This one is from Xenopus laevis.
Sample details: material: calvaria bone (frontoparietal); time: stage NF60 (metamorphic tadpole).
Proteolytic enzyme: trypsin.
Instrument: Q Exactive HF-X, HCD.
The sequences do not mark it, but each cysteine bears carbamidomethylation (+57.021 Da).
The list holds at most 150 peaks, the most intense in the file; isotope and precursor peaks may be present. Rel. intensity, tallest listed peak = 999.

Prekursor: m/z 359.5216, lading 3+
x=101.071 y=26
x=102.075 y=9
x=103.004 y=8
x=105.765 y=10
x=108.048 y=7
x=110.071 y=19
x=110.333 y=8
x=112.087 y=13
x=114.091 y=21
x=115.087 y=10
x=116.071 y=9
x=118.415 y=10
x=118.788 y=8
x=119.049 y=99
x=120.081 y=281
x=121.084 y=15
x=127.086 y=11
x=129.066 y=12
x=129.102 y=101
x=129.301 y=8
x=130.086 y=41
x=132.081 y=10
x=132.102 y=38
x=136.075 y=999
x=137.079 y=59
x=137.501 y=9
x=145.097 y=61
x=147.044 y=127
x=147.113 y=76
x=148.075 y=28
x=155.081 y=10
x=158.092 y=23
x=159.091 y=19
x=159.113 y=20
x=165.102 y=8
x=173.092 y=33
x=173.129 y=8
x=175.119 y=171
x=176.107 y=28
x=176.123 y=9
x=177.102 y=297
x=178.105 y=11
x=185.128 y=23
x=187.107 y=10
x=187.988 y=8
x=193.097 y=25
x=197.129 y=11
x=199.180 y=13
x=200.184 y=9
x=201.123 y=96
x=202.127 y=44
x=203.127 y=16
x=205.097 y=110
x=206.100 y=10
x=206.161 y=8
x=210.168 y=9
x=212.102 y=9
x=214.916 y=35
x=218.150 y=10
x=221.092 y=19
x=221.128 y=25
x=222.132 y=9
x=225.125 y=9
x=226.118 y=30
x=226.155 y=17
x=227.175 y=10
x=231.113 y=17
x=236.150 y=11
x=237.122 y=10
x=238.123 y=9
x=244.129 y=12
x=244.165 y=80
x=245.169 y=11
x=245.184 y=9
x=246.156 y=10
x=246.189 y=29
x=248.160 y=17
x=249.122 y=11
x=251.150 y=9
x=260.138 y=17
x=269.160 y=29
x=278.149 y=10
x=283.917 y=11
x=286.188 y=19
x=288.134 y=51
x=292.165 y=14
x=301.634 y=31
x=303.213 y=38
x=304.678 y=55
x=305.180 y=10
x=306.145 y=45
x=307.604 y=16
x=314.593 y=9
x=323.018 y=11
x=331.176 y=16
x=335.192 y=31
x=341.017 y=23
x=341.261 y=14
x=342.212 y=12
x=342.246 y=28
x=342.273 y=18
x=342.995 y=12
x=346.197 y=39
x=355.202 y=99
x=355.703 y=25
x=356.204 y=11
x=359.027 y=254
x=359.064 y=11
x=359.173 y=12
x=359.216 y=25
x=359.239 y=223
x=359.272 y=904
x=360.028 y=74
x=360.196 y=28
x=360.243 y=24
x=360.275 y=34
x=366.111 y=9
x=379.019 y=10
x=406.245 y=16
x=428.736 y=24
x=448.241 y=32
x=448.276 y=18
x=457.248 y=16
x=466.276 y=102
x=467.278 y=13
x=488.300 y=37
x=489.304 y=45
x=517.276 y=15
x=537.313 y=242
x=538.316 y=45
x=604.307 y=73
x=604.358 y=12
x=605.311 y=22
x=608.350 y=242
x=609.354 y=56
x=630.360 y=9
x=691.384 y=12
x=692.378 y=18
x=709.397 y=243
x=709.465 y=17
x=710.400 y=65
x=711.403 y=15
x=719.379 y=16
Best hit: YGFTAAYKR (0.99)
Chemical formula: C51H73N13O13 | Monoisotopic mass: 1075.5451 Da | Precursor error: -2.0 ppm | Order not fixed by the main ion series: none
Matched peaks:
Y immonium 136.08
internal-GF-CO 177.10
F immonium 120.08
y6 709.40
y5 608.35
y4 537.31
y1 175.12
internal-GF 205.10
y3 466.28
y6²⁺ 355.20
y6 13C 710.40
internal-TA-CO 145.10
Y immonium 13C 137.08
y5 13C 609.35
y5²⁺ 304.68
internal-GFT-H2O 288.13
internal-GFT 306.15
y4 13C 538.32
y6-H2O²⁺ 346.20
y2 303.21
internal-TA 173.09
y8-H2O²⁺ 448.24
internal-TAA-H2O 226.12
y4²⁺ 269.16
a2 193.10
internal-FT-CO 221.13
y6²⁺ 13C 355.70
y7²⁺ 428.74
y1-NH3 158.09
y2-NH3 286.19
b2 221.09
y6-NH3 692.38
internal-FT-H2O 231.11
y8²⁺ 457.25
F immonium 13C 121.08
y6 13C2 711.40
internal-YK 292.17
y3 13C 467.28
R-NH3 immonium 112.09
y6-H2O 691.38
internal-TAA 244.13
y6²⁺ 13C2 356.20
internal-FT 249.12
internal-GF-CO 13C 178.11
y5²⁺ 13C 305.18
internal-GF 13C 206.10
internal-TA-H2O 155.08
y1 13C 176.12
internal-FT-CO 13C 222.13